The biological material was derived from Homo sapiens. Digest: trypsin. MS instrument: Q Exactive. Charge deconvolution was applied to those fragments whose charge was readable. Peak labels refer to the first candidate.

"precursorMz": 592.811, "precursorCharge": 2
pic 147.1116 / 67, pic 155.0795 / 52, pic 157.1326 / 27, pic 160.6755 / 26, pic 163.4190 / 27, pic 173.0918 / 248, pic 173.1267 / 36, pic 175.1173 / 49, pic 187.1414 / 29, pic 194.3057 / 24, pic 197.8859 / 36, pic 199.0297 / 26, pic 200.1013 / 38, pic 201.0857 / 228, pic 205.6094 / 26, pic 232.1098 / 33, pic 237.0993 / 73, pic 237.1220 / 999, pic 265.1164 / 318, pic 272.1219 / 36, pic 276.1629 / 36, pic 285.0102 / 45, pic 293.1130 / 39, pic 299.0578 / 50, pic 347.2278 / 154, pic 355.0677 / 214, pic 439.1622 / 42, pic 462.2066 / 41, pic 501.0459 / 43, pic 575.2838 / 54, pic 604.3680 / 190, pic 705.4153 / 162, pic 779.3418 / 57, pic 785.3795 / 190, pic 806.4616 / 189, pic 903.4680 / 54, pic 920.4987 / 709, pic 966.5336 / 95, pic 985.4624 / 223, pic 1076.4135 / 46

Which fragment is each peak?
  147.1116 y1+
  237.1220 a2+
  265.1164 b2+
  347.2278 y3+
  462.2066 b4-H2O+
  604.3680 y6+
  705.4153 y7+
  806.4616 y8+
  903.4680 y9-NH3+
  920.4987 y9+

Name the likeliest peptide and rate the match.
- TYNTTSAVTVK: very strong, 99%

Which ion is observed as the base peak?
Peak at m/z 237.1220, assigned a2+: the first 2 residues (TY), charge 1+, minus CO.

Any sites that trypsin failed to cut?
Zero.

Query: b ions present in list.
b2.

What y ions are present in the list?
y1, y3, y6, y7, y8 and y9.